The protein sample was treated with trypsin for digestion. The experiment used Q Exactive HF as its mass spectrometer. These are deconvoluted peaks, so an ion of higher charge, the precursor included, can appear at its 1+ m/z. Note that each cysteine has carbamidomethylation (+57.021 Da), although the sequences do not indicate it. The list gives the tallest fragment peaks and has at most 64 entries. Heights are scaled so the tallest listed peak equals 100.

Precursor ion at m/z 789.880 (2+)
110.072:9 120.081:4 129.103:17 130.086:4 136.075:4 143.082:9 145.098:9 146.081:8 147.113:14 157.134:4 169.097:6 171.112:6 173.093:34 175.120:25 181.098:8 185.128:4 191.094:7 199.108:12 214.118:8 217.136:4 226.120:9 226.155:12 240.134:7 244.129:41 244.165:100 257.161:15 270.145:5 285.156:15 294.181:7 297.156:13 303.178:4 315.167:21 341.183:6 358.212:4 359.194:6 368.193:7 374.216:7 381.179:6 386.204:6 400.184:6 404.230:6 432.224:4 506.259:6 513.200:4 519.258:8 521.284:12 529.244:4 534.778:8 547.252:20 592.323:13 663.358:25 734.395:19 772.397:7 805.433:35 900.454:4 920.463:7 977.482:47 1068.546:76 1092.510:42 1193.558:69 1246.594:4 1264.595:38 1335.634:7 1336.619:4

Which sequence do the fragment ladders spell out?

Precursor m/z = 789.880, charge = 2+, neutral mass = 1577.745 Da.

y series, read from the C-terminus, beginning at water plus a proton (19.018):
y1 175.120: +156.102 = R
y2 303.178: +128.058 = Q
y3 374.216: +71.038 = A
y4 521.284: +147.068 = F
y5 592.323: +71.039 = A
y6 663.358: +71.035 = A
y7 734.395: +71.037 = A
y8 805.433: +71.038 = A
y9 920.463: +115.030 = D
y10 977.482: +57.019 = G
y11 1092.510: +115.028 = D
y12 1193.558: +101.048 = T
y13 1264.595: +71.037 = A
y14 1335.634: +71.039 = A
Beyond the last y ion, up to the whole peptide (MH+): 243.12 = a gap, perhaps D + K, or G + W, or R + S

Reading the b ions from the N-terminus, with a proton (1.007) as the start:
b2 173.093: +172.086 = a gap, perhaps A + T
b3 244.129: +71.036 = A
b4 315.167: +71.038 = A
b5 386.204: +71.037 = A

That gives [172.086]AAATDGDAAAAFAQR; these steps do not settle the rest.

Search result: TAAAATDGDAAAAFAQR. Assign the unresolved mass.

172.086 Da is TA, whose residues add up to 172.085.
Calculated mass 1577.743 Da; observed 1577.745 Da.

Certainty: near certain, 99%
Fragment matches: 175.120 (y1) | 303.178 (y2) | 374.216 (y3) | 521.284 (y4) | 592.323 (y5) | 663.358 (y6) | 734.395 (y7) | 805.433 (y8) | 920.463 (y9) | 977.482 (y10) | 1092.510 (y11) | 1193.558 (y12) | 1264.595 (y13) | 1335.634 (y14) | 173.093 (b2) | 244.129 (b3) | 315.167 (b4) | 386.204 (b5) | 1246.594 (y13-H2O) | 226.120 (b3-H2O) | 297.156 (b4-H2O) | 368.193 (b5-H2O) | 145.098 (a2) | 358.212 (a5) | 143.082 (int(AA)) | 214.118 (int(AAA)) | 285.156 (int(AAAA)) | 120.081 (Imm-F)